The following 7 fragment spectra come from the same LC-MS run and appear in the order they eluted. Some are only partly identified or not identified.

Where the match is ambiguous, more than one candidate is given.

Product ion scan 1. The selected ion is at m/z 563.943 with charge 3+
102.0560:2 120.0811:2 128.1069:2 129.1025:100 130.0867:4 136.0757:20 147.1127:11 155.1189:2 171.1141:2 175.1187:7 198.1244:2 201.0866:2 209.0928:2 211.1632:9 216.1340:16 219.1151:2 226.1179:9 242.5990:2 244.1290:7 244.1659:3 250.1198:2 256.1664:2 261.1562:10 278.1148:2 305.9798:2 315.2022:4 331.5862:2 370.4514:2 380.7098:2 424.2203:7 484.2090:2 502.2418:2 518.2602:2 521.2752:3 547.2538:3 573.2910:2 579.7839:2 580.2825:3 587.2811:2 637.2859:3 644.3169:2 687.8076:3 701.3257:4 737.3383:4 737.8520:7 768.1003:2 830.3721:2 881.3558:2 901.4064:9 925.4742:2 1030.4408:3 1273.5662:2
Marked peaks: y1-H2O+ = 129.1025, Imm-Y = 136.0757, b2+ = 216.1340, y1+ = 147.1127, y2+ = 261.1562, y7+ = 901.4064, y2-NH3+ = 244.1290, y3+ = 424.2203, b3+ = 315.2022, y5+ = 701.3257, y12++ = 737.3383, y1-NH3+ = 130.0867, y11++ = 687.8076, y8+ = 1030.4408, y9++ isotope = 580.2825, y10++ = 637.2859, b2-H2O+ = 198.1244, y4+ = 587.2811, y6+ = 830.3721, Imm-E = 102.0560, y10+ = 1273.5662, y9++ = 579.7839
Putative IDs: {"SKVTDKEAENYYNK with an M+1 precursor": "99%"}
PTMs: none
Formula: C73H113N19O27
Bonds covered: 12 of 13
Protein's organism: Clostridioides difficile
Stretches of unproven order: S1-K2

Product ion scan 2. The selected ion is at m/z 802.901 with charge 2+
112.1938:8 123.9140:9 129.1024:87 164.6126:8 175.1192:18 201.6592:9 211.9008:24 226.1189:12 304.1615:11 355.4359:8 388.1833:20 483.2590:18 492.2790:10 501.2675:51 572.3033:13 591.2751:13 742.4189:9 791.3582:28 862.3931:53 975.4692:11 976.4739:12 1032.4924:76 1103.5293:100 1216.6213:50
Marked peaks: y11+ = 1103.5293, y10+ = 1032.4924, y8+ = 862.3931, b5+ = 501.2675, y12+ = 1216.6213, y7+ = 791.3582, b4+ = 388.1833, b5-H2O+ = 483.2590, y1+ = 175.1192, b6+ = 572.3033, y5+ = 591.2751, y9+ isotope = 976.4739, y2+ = 304.1615, y9+ = 975.4692, b8+ = 742.4189
Putative IDs: {"SGDKLAGLAAESAEER with an M+1 precursor": "99%"}
PTMs: none
Formula: C65H110N20O27
Bonds covered: 9 of 15
Protein's organism: Clostridioides difficile
Stretches of unproven order: S1-K4, A10-E11, S12-E14

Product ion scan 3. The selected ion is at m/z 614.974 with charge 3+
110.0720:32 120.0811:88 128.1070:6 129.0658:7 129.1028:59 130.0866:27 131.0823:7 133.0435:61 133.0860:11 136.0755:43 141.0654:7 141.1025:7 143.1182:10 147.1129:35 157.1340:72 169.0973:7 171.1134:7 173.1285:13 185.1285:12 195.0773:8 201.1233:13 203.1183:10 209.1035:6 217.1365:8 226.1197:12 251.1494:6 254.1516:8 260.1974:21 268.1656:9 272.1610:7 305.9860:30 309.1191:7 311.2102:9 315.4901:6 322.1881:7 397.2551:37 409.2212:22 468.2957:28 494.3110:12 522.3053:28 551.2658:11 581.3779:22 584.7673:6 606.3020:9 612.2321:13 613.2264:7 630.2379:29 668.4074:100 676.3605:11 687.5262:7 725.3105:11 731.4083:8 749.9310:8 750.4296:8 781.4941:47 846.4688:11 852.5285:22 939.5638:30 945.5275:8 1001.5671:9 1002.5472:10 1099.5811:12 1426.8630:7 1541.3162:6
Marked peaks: y6+ = 668.4074, Imm-C(cam) = 133.0435, y1-H2O+ = 129.1028, y7+ = 781.4941, y3+ = 397.2551, y1+ = 147.1129, Imm-H = 110.0720, y9+ = 939.5638, b6+ = 630.2379, y4+ = 468.2957, y1-NH3+ = 130.0866, internal-SLAH = 409.2212, y8+ = 852.5285, y5+ = 581.3779, y2+ = 260.1974, b6-H2O+ = 612.2321, b7-H2O+ = 725.3105, b2-NH3+ = 195.0773, internal-SAI-H2O = 254.1516, internal-SAI = 272.1610, internal-LAH = 322.1881, b3-H2O+ = 309.1191
Putative IDs: {"NPDTDSIC[+57.0215]SAISLAHLK with an M+1 precursor": "99%"}
PTMs: carbamidomethylation on C8
Formula: C77H128N22O28S
Bonds covered: 10 of 16
Protein's organism: Clostridioides difficile
Stretches of unproven order: N1-S6, I7-C8

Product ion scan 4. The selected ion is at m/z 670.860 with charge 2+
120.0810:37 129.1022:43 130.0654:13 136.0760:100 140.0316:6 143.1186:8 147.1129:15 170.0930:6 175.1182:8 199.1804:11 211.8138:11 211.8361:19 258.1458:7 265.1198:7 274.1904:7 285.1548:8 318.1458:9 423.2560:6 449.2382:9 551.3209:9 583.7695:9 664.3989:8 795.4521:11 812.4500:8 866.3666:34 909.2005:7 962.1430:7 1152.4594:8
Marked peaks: Imm-Y = 136.0760, y1-H2O+ = 129.1022, y1+ = 147.1129, y7+ = 795.4521, y5+ = 551.3209, b3+ = 285.1548, a2+ = 143.1186, y6+ = 664.3989, y3+ = 423.2560
Putative IDs: {"VANM[+15.9949]IMLGAYLK with an M+1 precursor": "80%", "VANMIM[+15.9949]LGAYLK with an M+1 precursor": "15%"}
The peaks do not settle the modification site.
Protein's organism: Clostridioides difficile

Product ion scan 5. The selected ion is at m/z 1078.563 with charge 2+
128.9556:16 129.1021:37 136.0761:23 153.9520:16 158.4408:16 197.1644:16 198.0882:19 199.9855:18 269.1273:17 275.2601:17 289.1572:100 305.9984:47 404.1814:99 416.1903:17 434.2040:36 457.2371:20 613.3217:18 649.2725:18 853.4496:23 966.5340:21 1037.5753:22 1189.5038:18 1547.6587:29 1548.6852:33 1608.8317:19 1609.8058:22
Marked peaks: y1-H2O+ = 129.1021, b5+ = 434.2040, y7+ = 853.4496, y9+ = 1037.5753, y8+ = 966.5340, b3-H2O+ = 198.0882, y14+ = 1608.8317, b5-H2O+ = 416.1903, b4-H2O+ = 269.1273
Putative IDs: {"GASAFIVEEDVAIKGC[+57.0215]TFIK with an M+1 precursor": "45%", "GASAFLVEEDVAIKGC[+57.0215]TFIK with an M+1 precursor": "45%"}
Leucine and isoleucine cannot be told apart here.

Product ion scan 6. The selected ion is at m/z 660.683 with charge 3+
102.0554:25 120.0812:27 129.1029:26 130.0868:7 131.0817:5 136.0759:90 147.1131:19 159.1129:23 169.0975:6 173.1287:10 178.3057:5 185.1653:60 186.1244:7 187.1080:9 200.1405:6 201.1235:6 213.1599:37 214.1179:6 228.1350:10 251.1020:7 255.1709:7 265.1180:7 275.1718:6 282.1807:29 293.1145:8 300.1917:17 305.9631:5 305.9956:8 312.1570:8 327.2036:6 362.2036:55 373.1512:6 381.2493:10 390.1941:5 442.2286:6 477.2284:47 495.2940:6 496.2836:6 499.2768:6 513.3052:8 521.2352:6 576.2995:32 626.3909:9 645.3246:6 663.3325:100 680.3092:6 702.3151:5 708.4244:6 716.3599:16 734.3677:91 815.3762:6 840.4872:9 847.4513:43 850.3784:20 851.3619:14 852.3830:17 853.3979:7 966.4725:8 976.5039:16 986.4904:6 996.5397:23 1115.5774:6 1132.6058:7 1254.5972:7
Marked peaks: y7+ = 663.3325, y8+ = 734.3677, Imm-Y = 136.0759, a2+ = 185.1653, y4+ = 362.2036, y5+ = 477.2284, y9+ = 847.4513, b2+ = 213.1599, y6+ = 576.2995, b3-H2O+ = 282.1807, y1-H2O+ = 129.1029, Imm-E = 102.0554, internal-SV-CO = 159.1129, y1+ = 147.1131, b3+ = 300.1917, y10+ = 976.5039, y8-H2O+ = 716.3599, internal-LN = 228.1350, b4-H2O+ = 381.2493, internal-LS-CO = 173.1287, b6+ = 626.3909, internal-SV = 187.1080, b8+ = 840.4872, internal-YE = 293.1145, y1-NH3+ = 130.0868, b10+ = 1132.6058, internal-NV-CO = 186.1244, internal-YE-CO = 265.1180, y12+ = 1254.5972, internal-NV = 214.1179, internal-SV-H2O = 169.0975, b10-NH3+ = 1115.5774, internal-LN-CO = 200.1405, y7-H2O+ = 645.3246, internal-LS = 201.1235, internal-LNVD = 442.2286, internal-VLN = 327.2036, b7-NH3+ = 708.4244
Putative IDs: {"VLSVLNVDYELASVDGGTK with an M+1 precursor": "98%"}
PTMs: none
Formula: C87H143N21O31
Bonds covered: 13 of 18
Protein's organism: Clostridioides difficile
Stretches of unproven order: V1-L2, V4-N6, G16-T18

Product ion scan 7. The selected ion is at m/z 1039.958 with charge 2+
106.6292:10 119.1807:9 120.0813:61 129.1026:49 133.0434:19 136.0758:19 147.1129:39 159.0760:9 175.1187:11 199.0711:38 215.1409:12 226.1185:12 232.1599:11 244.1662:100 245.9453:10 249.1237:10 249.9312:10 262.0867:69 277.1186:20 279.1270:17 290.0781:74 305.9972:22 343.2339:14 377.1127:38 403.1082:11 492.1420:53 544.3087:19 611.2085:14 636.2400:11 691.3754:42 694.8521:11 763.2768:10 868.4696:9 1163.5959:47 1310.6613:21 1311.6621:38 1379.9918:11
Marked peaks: y2+ = 244.1662, b2+ = 290.0781, a2+ = 262.0867, Imm-F = 120.0813, b4+ = 492.1420, y1-H2O+ = 129.1026, y11+ = 1163.5959, y7+ = 691.3754, y1+ = 147.1129, b3+ = 377.1127, y12+ isotope = 1311.6621, y12+ = 1310.6613, internal-FE = 277.1186, a1+ = 133.0434, y6+ = 544.3087, y3+ = 343.2339, internal-FT = 249.1237
Putative IDs: {"C[+57.0215]ESDFEFTEEIFGGSVPK with an M+1 precursor": "99%"}
PTMs: carbamidomethylation on C1
Formula: C92H132N20O33S
Bonds covered: 10 of 17
Protein's organism: Clostridioides difficile
Stretches of unproven order: C1-E2, F5-E6, T8-I11, G13-S15

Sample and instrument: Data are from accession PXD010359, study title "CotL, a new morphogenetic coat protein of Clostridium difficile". The sample analysed here came from Clostridioides difficile 630. Experimental condition: strain: 630; material: spores; extract: total spore proteins, urea 8 M. Proteins were digested with trypsin. Fragmentation by HCD; spectra measured on Q Exactive HF.